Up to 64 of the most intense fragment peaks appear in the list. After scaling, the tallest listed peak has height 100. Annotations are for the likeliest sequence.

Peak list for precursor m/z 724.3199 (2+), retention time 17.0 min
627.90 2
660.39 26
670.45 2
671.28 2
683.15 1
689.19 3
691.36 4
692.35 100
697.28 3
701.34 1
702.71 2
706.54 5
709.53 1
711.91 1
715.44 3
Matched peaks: [(715.44, "precursor-H2O^2+")]
Suggested sequence: (tmt)-M(ox)SSWATC(cam)GM(ox)R (confidence 0.60)

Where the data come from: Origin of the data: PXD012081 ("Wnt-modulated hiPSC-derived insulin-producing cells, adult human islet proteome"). The biological source of the sample is Homo sapiens. The sample: run type: fraction series; material: hiPSC-derived pancreatic endocrine cells and adult pancreatic islets (mixed in TMT pool); extract: basic pH reversed-phase peptide fraction. The protein sample was treated with trypsin for digestion. Acquired on Orbitrap Fusion with CID. Fragment masses are of low resolution, good to about 0.5 m/z.